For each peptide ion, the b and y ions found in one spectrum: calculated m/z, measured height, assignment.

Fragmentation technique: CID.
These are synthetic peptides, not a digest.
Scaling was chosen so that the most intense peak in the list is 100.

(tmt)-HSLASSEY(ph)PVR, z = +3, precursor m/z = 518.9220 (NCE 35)
175.119 43 y1
184.118 3 b1^2+
186.124 2 y3^2+
227.634 6 b2^2+
274.187 6 y2
284.176 56 b3^2+
307.639 3 y4^2+
319.695 93 b4^2+
363.211 84 b5^2+
367.229 14 b1
371.240 39 y3
372.160 30 y5^2+
406.727 19 b6^2+
415.676 100 y6^2+
454.261 38 b2
459.192 91 y7^2+
471.248 86 b7^2+
494.710 43 y8^2+
551.252 12 y9^2+
567.345 52 b3
592.763 57 b8^2+
614.270 68 y4
638.382 76 b4
641.289 10 b9^2+
690.824 29 b10^2+
725.414 42 b5
743.312 27 y5
812.446 17 b6
830.344 38 y6
917.376 31 y7
941.489 1 b7
988.414 11 y8
1184.519 2 b8

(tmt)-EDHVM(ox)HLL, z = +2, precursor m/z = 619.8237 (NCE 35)
245.186 1 y2
355.687 1 b4^2+
359.213 2 b1
382.245 6 y3
383.207 2 y6^2+
429.205 3 b5^2+
440.721 1 y7^2+
474.240 17 b2
497.734 44 b6^2+
529.280 6 y4
554.276 100 b7^2+
710.367 10 b4
765.408 8 y6
857.402 11 b5
880.435 1 y7
994.461 2 b6

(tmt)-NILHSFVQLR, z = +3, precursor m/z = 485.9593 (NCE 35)
175.119 3 y1
288.203 3 y2
344.213 3 b1
354.224 63 b4^2+
375.219 3 y6^2+
397.740 56 b5^2+
416.262 10 y3
443.748 33 y7^2+
457.297 33 b2
471.274 9 b6^2+
515.330 26 y4
520.808 9 b7^2+
570.381 100 b3
584.837 12 b8^2+
641.379 5 b9^2+
662.398 36 y5
707.440 5 b4
749.430 77 y6
886.489 8 y7

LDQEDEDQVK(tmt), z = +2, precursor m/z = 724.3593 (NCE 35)
229.118 1 b2
357.177 6 b3
376.276 100 y1
424.240 1 y5^2+
475.344 36 y2
486.219 7 b4
601.246 7 b5
603.403 23 y3
610.304 4 y8^2+
667.817 1 y9^2+
718.430 8 y4
845.316 5 b7
847.472 17 y5
962.499 7 y6
973.375 4 b8
1072.443 6 b9
1091.542 1 y7

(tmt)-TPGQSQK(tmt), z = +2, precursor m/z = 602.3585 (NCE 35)
331.218 42 b1
360.216 1 y4^2+
376.276 17 y1
428.271 3 b2
437.253 21 y6^2+
485.292 3 b3
504.334 6 y2
591.366 13 y3
613.351 3 b4
700.383 4 b5
719.425 3 y4
776.446 5 y5
828.441 4 b6
873.499 100 y6

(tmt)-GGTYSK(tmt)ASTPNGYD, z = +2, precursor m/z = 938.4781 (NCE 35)
287.192 1 b1
344.213 2 b2
445.261 5 b3
562.329 19 b7^2+
565.225 25 y5
605.845 24 b8^2+
608.324 8 b4
634.820 15 y10^2+
656.369 54 b9^2+
666.273 7 y6
695.356 7 b5
704.895 3 b10^2+
753.305 6 y7
761.917 54 b11^2+
790.428 55 b12^2+
824.342 1 y8
871.959 100 b13^2+
1052.614 15 b6
1123.651 17 b7
1181.600 5 y9
1210.683 19 b8
1268.632 11 y10
1311.731 39 b9
1431.695 4 y11
1532.743 1 y12
1589.765 2 y13

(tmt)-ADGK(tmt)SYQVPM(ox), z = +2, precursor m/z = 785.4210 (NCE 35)
263.106 11 y2
301.207 2 b1
362.174 1 y3
416.234 16 b2
459.276 1 b5^2+
540.808 4 b6^2+
549.297 2 y7^2+
604.837 56 b7^2+
635.321 8 y9^2+
653.296 3 y5
654.372 100 b8^2+
702.898 24 b9^2+
740.328 1 y6
830.514 2 b4
917.546 1 b5
1080.609 4 b6
1154.608 9 y8
1208.668 10 b7
1269.635 1 y9
1307.736 31 b8

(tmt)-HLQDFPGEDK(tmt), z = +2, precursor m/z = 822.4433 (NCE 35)
367.229 15 b1
376.276 32 y1
480.313 12 b2
491.303 8 y2
608.372 11 b3
620.345 3 y3
677.367 8 y4
723.399 100 b4
774.419 38 y5
870.467 23 b5
921.488 77 y6
967.520 1 b6
1024.541 1 b7
1036.515 12 y7
1153.584 6 b8
1164.573 8 y8
1268.611 26 b9
1277.657 15 y9

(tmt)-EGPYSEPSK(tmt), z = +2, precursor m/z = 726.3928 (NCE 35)
359.213 23 b1
376.276 14 y1
388.721 1 y5^2+
416.234 12 b2
463.308 4 y2
513.287 2 b3
560.361 100 y3
676.350 13 b4
689.403 10 y4
763.382 14 b5
776.435 18 y5
892.425 72 b6
939.498 3 y6
989.478 2 b7
1036.551 19 y7
1076.510 6 b8
1093.573 41 y8

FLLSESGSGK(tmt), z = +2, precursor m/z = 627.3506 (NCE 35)
261.160 16 b2
374.244 13 b3
376.276 91 y1
397.216 6 y6^2+
433.297 59 y2
440.732 9 y7^2+
461.276 10 b4
497.274 54 y8^2+
520.329 34 y3
553.816 25 y9^2+
577.351 69 y4
590.318 47 b5
664.383 100 y5
677.350 19 b6
734.372 10 b7
793.425 31 y6
821.404 10 b8
878.425 26 b9
880.457 50 y7
993.541 24 y8

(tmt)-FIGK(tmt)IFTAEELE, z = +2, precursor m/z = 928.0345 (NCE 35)
377.239 4 b1
490.323 3 b2
547.344 2 b3
582.881 9 b6^2+
590.267 1 y5
633.405 12 b7^2+
654.866 3 y9^2+
668.923 13 b8^2+
683.377 2 y10^2+
691.314 2 y6
733.445 32 b9^2+
739.919 13 y11^2+
797.966 100 b10^2+
838.383 3 y7
854.508 51 b11^2+
904.602 10 b4
1017.686 4 b5
1164.755 3 b6
1265.802 1 b7
1308.725 2 y9
1336.839 1 b8
1365.746 5 y10
1465.882 1 b9
1478.830 2 y11

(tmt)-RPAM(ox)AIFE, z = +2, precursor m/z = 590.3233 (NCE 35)
295.129 34 y2
351.202 6 b4^2+
386.720 42 b5^2+
408.213 2 y3
443.263 64 b6^2+
516.797 100 b7^2+
701.397 3 b4
772.434 6 b5
794.375 9 y7
885.518 33 b6
1032.586 3 b7

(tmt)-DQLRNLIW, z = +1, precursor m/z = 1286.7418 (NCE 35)
473.256 3 b2
586.340 3 b3
701.409 3 y5
742.441 9 b4
814.493 3 y6
856.484 5 b5
942.552 100 y7
969.568 12 b6
1082.652 36 b7

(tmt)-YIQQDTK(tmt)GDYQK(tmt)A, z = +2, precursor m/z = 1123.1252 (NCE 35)
393.234 13 b1
447.313 11 y2
506.318 12 b2
575.371 5 y3
634.376 14 b3
668.387 2 b7^2+
684.898 32 y8^2+
696.898 1 b8^2+
738.435 100 y4
742.411 3 y9^2+
754.411 18 b9^2+
762.435 12 b4
806.441 4 y10^2+
835.943 9 b10^2+
853.462 6 y5
870.470 5 y11^2+
877.462 84 b5
899.972 9 b11^2+
910.483 31 y6
927.012 19 y12^2+
978.509 5 b6
1078.601 43 b12^2+
1267.741 8 y7
1335.767 15 b7
1368.789 69 y8
1392.789 6 b8
1483.816 14 y9
1507.816 85 b9
1611.874 5 y10
1670.879 5 b10
1739.933 8 y11
1798.938 5 b11
1853.017 4 y12